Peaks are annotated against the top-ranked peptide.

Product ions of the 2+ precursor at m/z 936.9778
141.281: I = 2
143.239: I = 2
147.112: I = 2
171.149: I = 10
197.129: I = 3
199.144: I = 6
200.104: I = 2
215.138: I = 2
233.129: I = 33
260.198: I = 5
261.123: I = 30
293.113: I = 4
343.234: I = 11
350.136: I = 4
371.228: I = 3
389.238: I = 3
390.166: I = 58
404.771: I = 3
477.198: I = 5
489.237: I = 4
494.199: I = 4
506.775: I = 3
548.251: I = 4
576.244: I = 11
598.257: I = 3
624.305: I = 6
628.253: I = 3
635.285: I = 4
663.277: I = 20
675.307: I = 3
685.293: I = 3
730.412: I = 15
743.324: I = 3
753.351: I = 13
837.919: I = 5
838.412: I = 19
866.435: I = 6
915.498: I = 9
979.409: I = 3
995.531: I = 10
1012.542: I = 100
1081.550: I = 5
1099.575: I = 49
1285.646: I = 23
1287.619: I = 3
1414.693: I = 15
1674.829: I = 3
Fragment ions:
y10	1012.542
PYE internal	390.166
y11	1099.575
PY-CO internal	233.129
PY internal	261.123
y12	1285.646
PYEWS internal	663.277
y7	730.412
y13	1414.693
PYEW internal	576.244
y10-NH3	995.531
a2	171.149
y9	915.498
b2	199.144
y2	260.198
y15++	837.919
y11-H2O	1081.550
VPYE internal	489.237
YE internal	293.113
y15	1674.829
y10++	506.775
y3-H2O	371.228
VP internal	197.129
y3	389.238
y1	147.112
First choice: VVPYEWSPGQGGNIEIK - 99%
Formula: C86H129N21O26
Calculated monoisotopic mass: 1871.9418 Da
Matched intensity: 80%
Bonds covered: 10 of 16
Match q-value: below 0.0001
From protein: Thiol:disulfide interchange protein (B9G79_03125, A0A1Z3ND41)
Position in protein: 91-107
Order taken from the database: P3-Y4, G9-Q10, G11-I14

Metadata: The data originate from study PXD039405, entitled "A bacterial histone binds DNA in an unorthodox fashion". Protein digestion was performed with trypsin. Fragmentation | HCD.